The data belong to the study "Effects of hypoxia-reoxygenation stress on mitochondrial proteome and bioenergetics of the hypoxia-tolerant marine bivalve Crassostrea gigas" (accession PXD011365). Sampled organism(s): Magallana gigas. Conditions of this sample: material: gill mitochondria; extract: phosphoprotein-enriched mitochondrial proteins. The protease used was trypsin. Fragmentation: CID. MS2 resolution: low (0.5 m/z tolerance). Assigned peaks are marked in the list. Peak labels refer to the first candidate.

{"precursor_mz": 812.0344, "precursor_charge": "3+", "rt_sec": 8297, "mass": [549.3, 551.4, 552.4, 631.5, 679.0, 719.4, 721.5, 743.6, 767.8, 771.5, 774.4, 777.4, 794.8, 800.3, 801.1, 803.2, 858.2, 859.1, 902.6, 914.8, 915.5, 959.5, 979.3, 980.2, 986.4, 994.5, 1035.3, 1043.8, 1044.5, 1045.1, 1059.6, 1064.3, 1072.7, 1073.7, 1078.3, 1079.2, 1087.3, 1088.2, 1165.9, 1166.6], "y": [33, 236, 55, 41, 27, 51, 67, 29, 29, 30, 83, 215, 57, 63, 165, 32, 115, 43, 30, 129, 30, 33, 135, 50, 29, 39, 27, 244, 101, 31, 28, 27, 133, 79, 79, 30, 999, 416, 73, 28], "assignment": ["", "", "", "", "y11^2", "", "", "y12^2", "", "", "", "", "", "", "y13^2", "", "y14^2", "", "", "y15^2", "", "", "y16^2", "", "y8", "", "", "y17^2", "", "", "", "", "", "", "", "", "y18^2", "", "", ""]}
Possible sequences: {"NFSEEINDETLRDMFEPYGK": "90%"}
Molecular formula: C106H156N26O38S; Matched intensity: 45%; Bonds covered: 9 of 19; Order not fixed by the main ion series: N1-F2, T10-R12, D13-K20